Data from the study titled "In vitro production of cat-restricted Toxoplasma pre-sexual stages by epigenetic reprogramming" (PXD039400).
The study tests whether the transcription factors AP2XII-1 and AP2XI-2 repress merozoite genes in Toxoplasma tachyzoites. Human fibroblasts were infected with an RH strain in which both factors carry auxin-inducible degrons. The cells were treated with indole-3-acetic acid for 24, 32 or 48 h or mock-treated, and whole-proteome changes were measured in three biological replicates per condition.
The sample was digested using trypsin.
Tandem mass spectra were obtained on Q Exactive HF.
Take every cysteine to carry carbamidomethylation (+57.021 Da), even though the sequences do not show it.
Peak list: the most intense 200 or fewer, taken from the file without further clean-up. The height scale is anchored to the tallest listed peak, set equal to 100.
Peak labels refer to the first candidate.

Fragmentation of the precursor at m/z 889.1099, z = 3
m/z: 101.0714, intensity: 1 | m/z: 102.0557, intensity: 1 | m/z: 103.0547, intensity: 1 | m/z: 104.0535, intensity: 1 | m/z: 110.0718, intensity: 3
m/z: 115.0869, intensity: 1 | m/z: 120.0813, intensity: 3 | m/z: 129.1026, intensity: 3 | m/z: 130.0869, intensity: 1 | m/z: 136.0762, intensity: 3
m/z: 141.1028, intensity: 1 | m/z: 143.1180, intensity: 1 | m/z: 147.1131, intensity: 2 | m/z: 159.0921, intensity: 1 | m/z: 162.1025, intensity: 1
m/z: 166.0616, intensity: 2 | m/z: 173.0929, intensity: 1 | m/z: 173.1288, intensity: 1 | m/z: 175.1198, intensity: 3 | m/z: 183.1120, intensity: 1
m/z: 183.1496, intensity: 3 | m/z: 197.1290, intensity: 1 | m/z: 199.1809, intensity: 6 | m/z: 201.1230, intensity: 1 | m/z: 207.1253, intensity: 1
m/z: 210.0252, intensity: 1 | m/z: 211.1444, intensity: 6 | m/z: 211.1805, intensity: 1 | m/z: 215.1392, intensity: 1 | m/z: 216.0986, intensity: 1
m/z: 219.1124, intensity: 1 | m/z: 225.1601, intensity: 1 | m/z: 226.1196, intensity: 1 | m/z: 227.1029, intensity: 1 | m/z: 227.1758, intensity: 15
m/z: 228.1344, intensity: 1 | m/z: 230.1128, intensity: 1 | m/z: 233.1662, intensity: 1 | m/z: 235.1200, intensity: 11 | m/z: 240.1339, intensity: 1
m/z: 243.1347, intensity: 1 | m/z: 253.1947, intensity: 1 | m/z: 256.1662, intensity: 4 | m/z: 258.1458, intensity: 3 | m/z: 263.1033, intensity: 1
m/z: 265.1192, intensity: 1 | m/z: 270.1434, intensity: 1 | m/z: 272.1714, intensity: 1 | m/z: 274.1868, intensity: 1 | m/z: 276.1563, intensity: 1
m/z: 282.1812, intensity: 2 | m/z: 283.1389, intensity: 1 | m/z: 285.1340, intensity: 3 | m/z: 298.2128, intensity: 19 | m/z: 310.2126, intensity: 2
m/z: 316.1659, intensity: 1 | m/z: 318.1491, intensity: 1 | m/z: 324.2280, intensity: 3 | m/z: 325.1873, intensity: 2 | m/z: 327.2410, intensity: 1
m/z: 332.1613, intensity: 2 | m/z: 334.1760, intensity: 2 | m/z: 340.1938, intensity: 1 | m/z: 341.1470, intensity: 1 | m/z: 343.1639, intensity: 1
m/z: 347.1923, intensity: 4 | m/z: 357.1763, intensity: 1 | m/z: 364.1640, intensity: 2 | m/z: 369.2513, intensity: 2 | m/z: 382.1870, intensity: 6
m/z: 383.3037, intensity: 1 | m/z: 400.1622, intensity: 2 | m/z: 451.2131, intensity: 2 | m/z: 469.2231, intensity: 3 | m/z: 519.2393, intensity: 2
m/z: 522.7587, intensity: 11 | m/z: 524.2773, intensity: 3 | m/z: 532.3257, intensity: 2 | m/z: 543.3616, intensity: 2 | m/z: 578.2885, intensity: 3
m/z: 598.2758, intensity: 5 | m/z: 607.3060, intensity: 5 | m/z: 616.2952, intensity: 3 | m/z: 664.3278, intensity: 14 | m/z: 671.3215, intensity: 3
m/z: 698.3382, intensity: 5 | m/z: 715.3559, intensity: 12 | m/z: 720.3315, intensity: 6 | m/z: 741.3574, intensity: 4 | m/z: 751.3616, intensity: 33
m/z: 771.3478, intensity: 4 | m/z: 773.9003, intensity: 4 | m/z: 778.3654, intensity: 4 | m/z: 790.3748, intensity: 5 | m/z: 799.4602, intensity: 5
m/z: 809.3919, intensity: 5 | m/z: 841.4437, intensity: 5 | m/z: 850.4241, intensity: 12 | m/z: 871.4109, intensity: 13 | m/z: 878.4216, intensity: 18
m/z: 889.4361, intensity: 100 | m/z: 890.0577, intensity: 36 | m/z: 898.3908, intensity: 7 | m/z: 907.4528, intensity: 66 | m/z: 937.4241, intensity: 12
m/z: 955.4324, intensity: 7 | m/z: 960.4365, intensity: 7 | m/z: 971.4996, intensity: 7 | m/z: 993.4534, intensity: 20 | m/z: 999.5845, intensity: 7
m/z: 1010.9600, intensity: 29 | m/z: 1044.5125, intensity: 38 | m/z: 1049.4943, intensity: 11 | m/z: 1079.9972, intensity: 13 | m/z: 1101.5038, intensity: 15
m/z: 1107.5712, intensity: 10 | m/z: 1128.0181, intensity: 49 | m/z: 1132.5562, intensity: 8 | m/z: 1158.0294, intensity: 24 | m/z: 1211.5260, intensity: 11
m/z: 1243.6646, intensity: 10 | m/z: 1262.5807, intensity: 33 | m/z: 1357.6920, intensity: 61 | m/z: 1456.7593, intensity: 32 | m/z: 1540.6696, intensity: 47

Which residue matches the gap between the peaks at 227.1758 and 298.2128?
Difference 71.0370, in line with alanine (A) (residue mass 71.0371).

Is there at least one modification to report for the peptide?
No reportable modification.

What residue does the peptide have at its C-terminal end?
Lysine, symbol K.

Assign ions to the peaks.
y1 +K 147.1131, y2 +E 276.1563, y3 +A 347.1923, y5 +PY 607.3060, y6 +G 664.3278, y7 +S 751.3616, y8 +V 850.4241, y9 +G 907.4528, y10 +H 1044.5125, y10 2+ 522.7587, y12 +SM 1262.5807, y14 +YD 1540.6696, y17 2+ +SFV 937.4241, y18 2+ +F 1010.9600, y20 2+ +PH 1128.0181, b2 +LL 227.1758, b3 +A 298.2128, y1-H2O 129.1026, y1-NH3 130.0869, y2-H2O 258.1458, a2 199.1809, internal-LP-CO 183.1496, internal-PH-CO 207.1253, internal-LP 211.1444, internal-PH 235.1200, internal-ALP 282.1812, internal-HF 285.1340, internal-SFV-H2O 316.1659, internal-PYA 332.1613, internal-SFV 334.1760, internal-PHF 382.1870, internal-PHFSFV 715.3559, imm E 102.0557, imm M 104.0535, imm H 110.0718, imm F 120.0813, imm Y 136.0762

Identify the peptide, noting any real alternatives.
LLALPHFSFVYDSMHGVSGPYAEK, 0.99